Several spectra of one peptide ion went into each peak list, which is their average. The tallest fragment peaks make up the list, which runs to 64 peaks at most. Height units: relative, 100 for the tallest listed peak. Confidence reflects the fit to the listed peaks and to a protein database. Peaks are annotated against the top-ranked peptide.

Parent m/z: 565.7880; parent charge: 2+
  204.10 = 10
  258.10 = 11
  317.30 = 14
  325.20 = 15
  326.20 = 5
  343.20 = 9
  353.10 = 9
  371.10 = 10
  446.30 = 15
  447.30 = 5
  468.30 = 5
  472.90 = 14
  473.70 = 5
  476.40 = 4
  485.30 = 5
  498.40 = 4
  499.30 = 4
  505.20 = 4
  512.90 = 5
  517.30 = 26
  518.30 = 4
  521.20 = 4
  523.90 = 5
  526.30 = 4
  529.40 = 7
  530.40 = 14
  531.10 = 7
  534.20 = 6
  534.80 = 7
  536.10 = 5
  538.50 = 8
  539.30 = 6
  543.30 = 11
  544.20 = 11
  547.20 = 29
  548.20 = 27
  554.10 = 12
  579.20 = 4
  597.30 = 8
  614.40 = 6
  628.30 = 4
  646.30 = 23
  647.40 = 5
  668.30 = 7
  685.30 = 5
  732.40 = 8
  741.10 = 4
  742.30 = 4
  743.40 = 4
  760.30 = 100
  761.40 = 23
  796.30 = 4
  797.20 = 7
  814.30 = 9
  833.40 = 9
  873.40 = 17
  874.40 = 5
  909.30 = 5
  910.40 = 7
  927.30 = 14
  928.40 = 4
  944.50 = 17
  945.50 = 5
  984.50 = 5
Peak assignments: y2 +GK 204.10, y3 +L 317.30, y4 +E 446.30, y5 +A 517.30, y6 +E 646.30, y7 +N 760.30, y8 +L 873.40, y9 +A 944.50, y9²⁺ 472.90, y10²⁺ +D 530.40, b3 +ADA 258.10, b4 +L 371.10, b5 +N 485.30, b7 +EA 685.30, b8 +E 814.30, b10 +LG 984.50, y6-H2O 628.30, y7-NH3 743.40, b4-H2O 353.10, b6-NH3 597.30, b7-NH3 668.30, b8-H2O 796.30, b8-NH3 797.20, b9-H2O 909.30, b9-NH3 910.40, a4 343.20, y4 M+1 447.30, y5 M+1 518.30, y6 M+1 647.40, y7 M+1 761.40, y8 M+1 874.40, y9 M+1 945.50
Ranking:
- ADALNEAELGK	99%
Bond coverage: 10 of 10
Protein match: Adenylosuccinate synthetase (ade2, Q02787)
Position in protein: 126-136

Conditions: The sample originates from Schizosaccharomyces pombe. Note that fragmentation was by CID. Fragment m/z values are accurate only to about 0.5.